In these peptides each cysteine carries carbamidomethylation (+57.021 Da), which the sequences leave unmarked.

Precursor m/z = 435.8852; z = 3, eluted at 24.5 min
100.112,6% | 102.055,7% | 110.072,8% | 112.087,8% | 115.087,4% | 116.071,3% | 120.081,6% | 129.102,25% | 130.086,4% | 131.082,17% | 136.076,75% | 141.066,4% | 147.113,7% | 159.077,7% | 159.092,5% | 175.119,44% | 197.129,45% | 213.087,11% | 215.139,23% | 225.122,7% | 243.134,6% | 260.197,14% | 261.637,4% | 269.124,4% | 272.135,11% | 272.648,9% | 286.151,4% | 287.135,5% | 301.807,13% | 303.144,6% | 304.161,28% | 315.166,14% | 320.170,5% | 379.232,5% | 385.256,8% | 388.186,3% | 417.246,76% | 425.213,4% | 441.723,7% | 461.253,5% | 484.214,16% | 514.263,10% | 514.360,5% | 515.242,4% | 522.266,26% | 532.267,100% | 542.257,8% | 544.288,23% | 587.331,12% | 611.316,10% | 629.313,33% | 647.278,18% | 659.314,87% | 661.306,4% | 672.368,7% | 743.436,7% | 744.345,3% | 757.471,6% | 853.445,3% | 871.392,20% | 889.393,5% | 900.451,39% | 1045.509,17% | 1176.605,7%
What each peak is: y1 +R 175.119, y2 +E 304.161, y3 +L 417.246, y4 +D 532.267, y5^2 +P 315.166, y6 +D 744.345, y7 +R 900.451, y9 +LY 1176.605, b2 +EL 243.134, y2-H2O 286.151, y2-NH3 287.135, y4-H2O 514.263, y4-NH3 515.242, y5-H2O 611.316, y7-H2O^2 441.723, y8-H2O 1045.509, b2-H2O 225.122, b3-H2O 388.186, b4-H2O 544.288, b4-H2O^2 272.648, b5-H2O 659.314, b7-H2O 871.392, a1 102.055, a2 215.139, internal DP 213.087, internal RD 272.135, internal YR 320.170, internal RDPD 484.214, imm(R-NH3) 112.087, imm(Y) 136.076
Suggested sequence: ELYRDPDLER (near certain)
Mods: none
Precursor error: -1.8 ppm
Matched intensity: 67%
Backbone bonds with an ion: 9 of 9
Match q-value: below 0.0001
Precursor neutral mass: 1304.634 Da

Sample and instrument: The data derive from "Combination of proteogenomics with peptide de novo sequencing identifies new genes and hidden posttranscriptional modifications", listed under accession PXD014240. The sample was taken from Sordaria macrospora. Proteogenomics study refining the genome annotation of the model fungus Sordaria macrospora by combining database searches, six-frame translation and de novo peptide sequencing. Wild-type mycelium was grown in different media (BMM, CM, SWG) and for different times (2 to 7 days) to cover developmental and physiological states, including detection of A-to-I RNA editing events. Sample conditions: strain: R19027 (wild type); genotype: wild type; genome: PRJNA391581; material: mycelium; time: 7 days; medium: BMM liquid medium; method: trypsin digestion, pH 8. Digestion enzyme: trypsin.